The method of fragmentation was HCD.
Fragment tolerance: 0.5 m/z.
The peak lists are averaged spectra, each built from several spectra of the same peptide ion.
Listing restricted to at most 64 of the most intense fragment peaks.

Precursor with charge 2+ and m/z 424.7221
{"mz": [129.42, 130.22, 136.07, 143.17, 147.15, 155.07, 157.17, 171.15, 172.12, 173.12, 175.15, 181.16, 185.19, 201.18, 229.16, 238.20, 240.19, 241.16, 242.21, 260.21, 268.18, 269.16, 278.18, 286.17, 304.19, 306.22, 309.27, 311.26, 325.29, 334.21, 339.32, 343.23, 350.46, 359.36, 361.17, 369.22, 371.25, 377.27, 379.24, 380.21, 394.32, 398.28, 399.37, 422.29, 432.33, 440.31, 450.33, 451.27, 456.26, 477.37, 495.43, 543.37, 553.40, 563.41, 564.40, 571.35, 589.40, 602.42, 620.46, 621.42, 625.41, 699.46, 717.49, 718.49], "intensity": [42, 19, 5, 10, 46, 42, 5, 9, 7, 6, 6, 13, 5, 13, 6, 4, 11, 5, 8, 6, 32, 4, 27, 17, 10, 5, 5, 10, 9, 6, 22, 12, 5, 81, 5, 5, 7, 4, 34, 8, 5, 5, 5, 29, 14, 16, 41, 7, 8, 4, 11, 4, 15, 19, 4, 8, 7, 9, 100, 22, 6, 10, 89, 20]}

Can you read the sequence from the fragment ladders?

Since the precursor at m/z 424.7221 has charge 2+, its neutral mass is 847.430 Da.

y series read C-terminus first; origin at water plus a proton (19.018):
y1 147.15: +128.13 = K/Q
y2 278.18: +131.03 = M
y3 379.24: +101.06 = T
y4 450.33: +71.09 = A
y5 563.41: +113.08 = L/I
y6 620.46: +57.05 = G
y7 717.49: +97.03 = P
How far from the last y ion to MH+? 130.95 = M

With a proton (1.007) as the starting point, the b ladder from the N-terminus reads:
b2 229.16: +228.15 = maybe D + L/I, or E + V, or M + P, or N + N; order not shown
b3 286.17: +57.01 = G
b? 571.35: +285.18 = maybe E + R, or V + W; order not shown
(MH+ - H2O) less the final b ion: 259.08 = maybe C + R, or K/Q + M; order not shown

The matching peptide is MPGIATMK; 847.430 Da is its calculated mass. The ladders do not distinguish L from I or K from Q.

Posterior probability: 0.99
Explained peaks: 147.15 y1 | 201.18 a2 | 229.16 b2 | 260.21 y2-18 | 268.18 b3-18 | 278.18 y2 | 286.17 b3 | 359.36 y7(2+) | 361.17 y3-18 | 371.25 a4 | 379.24 y3 | 380.21 y3 iso1 | 432.33 y4-18 | 450.33 y4 | 451.27 y4 iso1 | 543.37 a6 | 553.40 b6-18 | 563.41 y5 | 564.40 y5 iso1 | 571.35 b6 | 602.42 y6-18 | 620.46 y6 | 621.42 y6 iso1 | 699.46 y7-18 | 717.49 y7 | 718.49 y7 iso1